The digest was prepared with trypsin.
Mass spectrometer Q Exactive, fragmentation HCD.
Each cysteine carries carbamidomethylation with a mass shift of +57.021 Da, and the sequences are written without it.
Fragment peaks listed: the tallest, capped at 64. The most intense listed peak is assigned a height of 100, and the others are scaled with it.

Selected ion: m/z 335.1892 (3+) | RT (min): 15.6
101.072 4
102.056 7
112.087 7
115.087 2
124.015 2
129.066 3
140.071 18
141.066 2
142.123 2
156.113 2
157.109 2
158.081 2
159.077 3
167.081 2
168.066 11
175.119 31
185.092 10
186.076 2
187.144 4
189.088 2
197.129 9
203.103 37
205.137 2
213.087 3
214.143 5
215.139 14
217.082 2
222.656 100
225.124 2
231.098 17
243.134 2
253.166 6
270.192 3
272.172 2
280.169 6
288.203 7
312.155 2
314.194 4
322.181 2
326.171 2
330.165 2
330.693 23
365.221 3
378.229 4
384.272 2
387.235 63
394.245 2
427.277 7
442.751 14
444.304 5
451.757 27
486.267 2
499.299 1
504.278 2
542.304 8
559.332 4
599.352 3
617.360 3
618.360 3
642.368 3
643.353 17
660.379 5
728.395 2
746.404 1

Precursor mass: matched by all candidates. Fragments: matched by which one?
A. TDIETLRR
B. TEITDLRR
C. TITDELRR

B fits best. The matched b and y ions number 7 for A, 10 for B and 5 for C.

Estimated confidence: near certain, 99%
Fragment annotation:
175.119,y1
444.304,y3
222.656,y3^2
559.332,y4
280.169,y4^2
660.379,y5
330.693,y5^2
387.235,y6^2
451.757,y7^2
231.098,b2
157.109,y1-18
314.194,y2-17
427.277,y3-17
214.143,y3-17^2
542.304,y4-17
642.368,y5-18
643.353,y5-17
322.181,y5-17^2
378.229,y6-18^2
442.751,y7-18^2
213.087,b2-18
326.171,b3-18
203.103,a2
187.144,int(IT-28)
189.088,int(TD-28)
197.129,int(IT-18)
215.139,int(IT)
217.082,int(TD)
225.124,int(EI-18)
243.134,int(EI)
270.192,int(LR)
312.155,int(ITD-18)
330.165,int(ITD)
486.267,int(TDLR)
102.056,E immonium
112.087,R-17 immonium